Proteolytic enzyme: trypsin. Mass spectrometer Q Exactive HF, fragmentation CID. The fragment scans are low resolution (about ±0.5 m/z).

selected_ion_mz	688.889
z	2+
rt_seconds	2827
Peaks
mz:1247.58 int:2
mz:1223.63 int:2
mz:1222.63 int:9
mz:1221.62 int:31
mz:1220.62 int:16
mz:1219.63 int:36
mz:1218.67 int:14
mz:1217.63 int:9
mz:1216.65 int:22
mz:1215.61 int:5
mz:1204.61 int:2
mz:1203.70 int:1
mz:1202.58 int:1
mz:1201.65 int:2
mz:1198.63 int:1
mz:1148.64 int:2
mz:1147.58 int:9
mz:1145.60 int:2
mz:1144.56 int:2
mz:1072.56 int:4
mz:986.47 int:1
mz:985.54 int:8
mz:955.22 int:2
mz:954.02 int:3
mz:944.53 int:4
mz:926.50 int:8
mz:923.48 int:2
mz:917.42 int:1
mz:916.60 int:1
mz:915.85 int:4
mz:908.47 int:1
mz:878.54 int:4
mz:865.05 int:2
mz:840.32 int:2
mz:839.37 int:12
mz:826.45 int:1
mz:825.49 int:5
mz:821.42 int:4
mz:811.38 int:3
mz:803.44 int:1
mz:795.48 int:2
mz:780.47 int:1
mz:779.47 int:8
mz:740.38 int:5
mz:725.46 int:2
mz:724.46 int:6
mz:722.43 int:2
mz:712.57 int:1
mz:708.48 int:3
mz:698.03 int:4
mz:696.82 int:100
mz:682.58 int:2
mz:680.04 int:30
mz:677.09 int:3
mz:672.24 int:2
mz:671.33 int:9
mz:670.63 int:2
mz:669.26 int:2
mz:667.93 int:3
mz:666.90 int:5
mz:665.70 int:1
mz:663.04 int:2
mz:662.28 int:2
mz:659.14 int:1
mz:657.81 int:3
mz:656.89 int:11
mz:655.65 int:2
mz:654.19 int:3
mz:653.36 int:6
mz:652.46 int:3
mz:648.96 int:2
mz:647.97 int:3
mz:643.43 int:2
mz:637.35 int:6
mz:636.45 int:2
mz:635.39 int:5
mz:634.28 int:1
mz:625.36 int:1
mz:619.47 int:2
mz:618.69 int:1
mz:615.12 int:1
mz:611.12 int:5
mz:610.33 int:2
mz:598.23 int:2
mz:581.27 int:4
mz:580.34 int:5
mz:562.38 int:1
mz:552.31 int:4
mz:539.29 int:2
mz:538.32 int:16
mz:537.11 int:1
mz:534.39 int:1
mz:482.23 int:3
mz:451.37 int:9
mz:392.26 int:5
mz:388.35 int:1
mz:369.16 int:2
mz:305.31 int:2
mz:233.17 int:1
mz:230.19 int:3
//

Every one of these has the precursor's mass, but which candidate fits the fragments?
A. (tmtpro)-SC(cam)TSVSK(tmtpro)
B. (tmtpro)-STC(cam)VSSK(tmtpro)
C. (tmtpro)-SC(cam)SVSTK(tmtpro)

The answer is A, (tmtpro)-SC(cam)TSVSK(tmtpro). Tally of matched b and y ions: 12 for A, 9 for B and 6 for C.

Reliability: almost certain, 99%
Identified fragments: 392.26 = b1, 451.37 = y1, 538.32 = y2, 539.29 = y2 M+1, 552.31 = b2, 635.39 = b3-H2O, 636.45 = b3-H2O M+1, 637.35 = y3, 653.36 = b3, 654.19 = b3 M+1, 680.04 = parent-H2O 2+, 722.43 = b4-H2O, 724.46 = y4, 725.46 = y4 M+1, 740.38 = b4, 821.42 = b5-H2O, 825.49 = y5, 826.45 = y5 M+1, 839.37 = b5, 840.32 = b5 M+1, 926.50 = b6, 985.54 = y6, 986.47 = y6 M+1